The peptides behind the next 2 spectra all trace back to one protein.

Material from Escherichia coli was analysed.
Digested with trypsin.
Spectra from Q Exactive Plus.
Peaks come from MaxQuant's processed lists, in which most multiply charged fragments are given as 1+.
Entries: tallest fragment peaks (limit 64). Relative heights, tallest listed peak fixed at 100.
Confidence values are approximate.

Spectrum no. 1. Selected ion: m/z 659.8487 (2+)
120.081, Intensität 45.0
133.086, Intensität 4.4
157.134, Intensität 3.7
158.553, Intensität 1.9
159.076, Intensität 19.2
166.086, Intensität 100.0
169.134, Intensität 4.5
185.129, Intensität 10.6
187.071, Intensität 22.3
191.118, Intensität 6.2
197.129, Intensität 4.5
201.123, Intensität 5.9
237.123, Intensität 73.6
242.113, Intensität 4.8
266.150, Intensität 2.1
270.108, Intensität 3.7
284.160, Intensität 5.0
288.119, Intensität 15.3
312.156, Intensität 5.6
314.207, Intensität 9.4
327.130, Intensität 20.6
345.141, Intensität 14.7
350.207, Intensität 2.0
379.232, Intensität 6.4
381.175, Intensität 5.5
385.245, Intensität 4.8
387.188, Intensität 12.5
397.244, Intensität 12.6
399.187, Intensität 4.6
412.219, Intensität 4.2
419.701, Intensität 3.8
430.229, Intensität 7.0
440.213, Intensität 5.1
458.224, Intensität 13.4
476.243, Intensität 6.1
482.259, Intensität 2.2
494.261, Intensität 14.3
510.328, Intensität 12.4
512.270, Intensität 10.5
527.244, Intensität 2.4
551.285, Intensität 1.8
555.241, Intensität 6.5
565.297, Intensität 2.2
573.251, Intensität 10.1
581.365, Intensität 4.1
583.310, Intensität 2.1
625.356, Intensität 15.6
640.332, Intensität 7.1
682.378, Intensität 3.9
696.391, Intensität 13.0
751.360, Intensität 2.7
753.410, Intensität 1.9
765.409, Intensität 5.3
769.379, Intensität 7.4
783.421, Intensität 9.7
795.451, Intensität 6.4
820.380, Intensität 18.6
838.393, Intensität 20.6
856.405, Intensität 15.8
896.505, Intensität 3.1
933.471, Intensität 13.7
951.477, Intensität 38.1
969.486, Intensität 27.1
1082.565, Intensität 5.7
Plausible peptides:
  DATGIDPVSLIAF: confident, 99%
Peak labels: 120.08 [Imm-F] | 157.13 [int IA-CO] | 159.08 [a2] | 166.09 [y1] | 169.13 [int PV-CO] | 185.13 [int IA] | 187.07 [b2] | 197.13 [int PV] | 201.12 [int SL] | 237.12 [y2] | 266.15 [int PVS-H2O] | 270.11 [b3-H2O] | 284.16 [int PVS] | 288.12 [b3] | 312.16 [int DPV] | 314.21 [int SLI] | 327.13 [b4-H2O] | 345.14 [b4] | 350.21 [y3] | 385.25 [int SLIA] | 387.19 [int TGID] | 397.24 [int PVSL] | 399.19 [int DPVS] | 430.23 [a5] | 440.21 [b5-H2O] | 458.22 [b5] | 510.33 [int PVSLI] | 555.24 [b6-H2O] | 573.25 [b6] | 581.37 [int PVSLIA] | 751.36 [b8-H2O] | 769.38 [b8] | 838.39 [b9-H2O] | 856.41 [b9] | 951.48 [b10-H2O] | 969.49 [b10] | 1082.57 [b11]

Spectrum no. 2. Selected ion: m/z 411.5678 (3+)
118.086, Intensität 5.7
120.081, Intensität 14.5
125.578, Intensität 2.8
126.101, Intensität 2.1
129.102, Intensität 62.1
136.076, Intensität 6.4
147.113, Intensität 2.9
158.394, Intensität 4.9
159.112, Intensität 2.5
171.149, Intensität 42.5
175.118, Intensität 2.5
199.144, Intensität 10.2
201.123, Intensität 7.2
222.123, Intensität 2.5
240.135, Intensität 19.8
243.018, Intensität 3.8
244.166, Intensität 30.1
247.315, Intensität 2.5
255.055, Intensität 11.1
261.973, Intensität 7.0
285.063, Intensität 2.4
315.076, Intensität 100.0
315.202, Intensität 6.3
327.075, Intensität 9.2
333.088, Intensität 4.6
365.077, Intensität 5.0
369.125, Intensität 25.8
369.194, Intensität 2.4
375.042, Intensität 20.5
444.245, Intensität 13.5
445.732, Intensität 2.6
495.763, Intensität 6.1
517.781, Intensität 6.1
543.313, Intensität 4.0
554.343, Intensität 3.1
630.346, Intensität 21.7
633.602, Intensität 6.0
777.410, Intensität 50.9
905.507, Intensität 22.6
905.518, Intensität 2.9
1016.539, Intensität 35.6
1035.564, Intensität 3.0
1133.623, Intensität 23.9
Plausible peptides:
  VVEKFSVEAPK: confident, 99%
Peak labels: 120.08 [Imm-F] | 129.10 [y1-H2O] | 147.11 [y1] | 171.15 [a2] | 199.14 [b2] | 244.17 [y2] | 315.20 [y3] | 444.25 [y4] | 517.78 [y9 2+] | 543.31 [y5] | 630.35 [y6] | 777.41 [y7] | 905.51 [y8] | 1016.54 [y9-H2O] | 1133.62 [y10]

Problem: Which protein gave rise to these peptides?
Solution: Large ribosomal subunit protein uL4 (rplD, P60725).

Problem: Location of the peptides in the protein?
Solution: VVEKFSVEAPK (120-130), DATGIDPVSLIAF (171-183).

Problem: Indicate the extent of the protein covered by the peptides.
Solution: Coverage 12% (24/201 residues).